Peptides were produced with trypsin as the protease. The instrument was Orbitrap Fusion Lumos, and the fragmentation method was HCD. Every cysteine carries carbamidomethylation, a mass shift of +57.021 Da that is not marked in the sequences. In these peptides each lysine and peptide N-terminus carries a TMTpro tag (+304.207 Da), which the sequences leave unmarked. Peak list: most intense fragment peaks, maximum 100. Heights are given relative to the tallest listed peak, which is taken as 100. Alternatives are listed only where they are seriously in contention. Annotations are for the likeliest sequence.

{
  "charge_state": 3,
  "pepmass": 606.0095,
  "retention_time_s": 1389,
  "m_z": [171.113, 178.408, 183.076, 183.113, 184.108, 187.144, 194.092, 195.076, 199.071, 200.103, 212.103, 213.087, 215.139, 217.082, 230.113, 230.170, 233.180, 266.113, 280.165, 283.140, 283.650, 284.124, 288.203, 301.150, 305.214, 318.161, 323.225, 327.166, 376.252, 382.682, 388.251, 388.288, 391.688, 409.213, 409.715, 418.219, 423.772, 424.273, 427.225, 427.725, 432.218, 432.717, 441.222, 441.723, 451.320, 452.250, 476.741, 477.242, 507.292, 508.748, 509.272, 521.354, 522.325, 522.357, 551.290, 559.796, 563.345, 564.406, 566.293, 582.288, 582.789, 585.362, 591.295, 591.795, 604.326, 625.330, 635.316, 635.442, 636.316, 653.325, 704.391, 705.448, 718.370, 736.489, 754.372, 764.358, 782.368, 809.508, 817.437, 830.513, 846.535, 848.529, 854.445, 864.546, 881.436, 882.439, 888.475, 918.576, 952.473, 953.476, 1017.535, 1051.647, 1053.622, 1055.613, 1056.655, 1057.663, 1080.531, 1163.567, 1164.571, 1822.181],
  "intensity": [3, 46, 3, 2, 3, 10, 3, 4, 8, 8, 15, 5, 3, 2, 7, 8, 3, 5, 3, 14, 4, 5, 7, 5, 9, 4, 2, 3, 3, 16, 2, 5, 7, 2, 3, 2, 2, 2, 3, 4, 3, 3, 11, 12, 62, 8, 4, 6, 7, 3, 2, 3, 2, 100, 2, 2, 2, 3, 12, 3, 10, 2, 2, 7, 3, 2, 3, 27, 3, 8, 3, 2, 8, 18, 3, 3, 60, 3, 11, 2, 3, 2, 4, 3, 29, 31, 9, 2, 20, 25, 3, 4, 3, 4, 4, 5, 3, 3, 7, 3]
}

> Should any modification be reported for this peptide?
Yes: oxidation on M1.

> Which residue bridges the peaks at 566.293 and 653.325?
The separation is 87.032, consistent with serine (S) at residue mass 87.032.

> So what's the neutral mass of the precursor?
Take the m/z, subtract 1.00728, multiply what remains by 3, and you get 1815.007 Da.

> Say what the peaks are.
451.320 y1 +K, 522.357 y2 +A, 635.442 y3 +L, 736.489 y4 +T, 864.546 y5 +Q, 452.250 b1 +M(+15.99), 509.272 b2 +G, 566.293 b3 +G, 653.325 b4 +S, 782.368 b5 +E, 881.436 b6 +V, 952.473 b7 +A, 1080.531 b8 +Q, 846.535 y5-H2O, 423.772 y5-H2O(2+), 635.316 b4-H2O, 718.370 b5-CH4SO, 764.358 b5-H2O, 817.437 b6-CH4SO, 888.475 b7-CH4SO, 1163.567 b9-H2O, 625.330 a4, 754.372 a5, 171.113 int. VA, 187.144 int. TL-CO, 199.071 int. SE-H2O, 200.103 int. AQ, 212.103 int. QT-H2O, 215.139 int. TL, 217.082 int. SE, 230.113 int. QT, 283.140 int. AQT-H2O, 301.150 int. AQT, 305.214 whole tag, 882.439 b6+i

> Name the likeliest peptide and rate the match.
* M(+15.99)GGSEVAQTLAK: 99%

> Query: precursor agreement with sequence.
Calculated m/z 606.0092 implies an error of +0.5 ppm.

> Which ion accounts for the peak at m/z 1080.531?
Peak m/z 1080.531 -> b8: the first 8 residues (MGGSEVAQ), charge 1+.

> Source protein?
Aminopeptidase B (RNPEP, Q9H4A4), residues 612 to 623.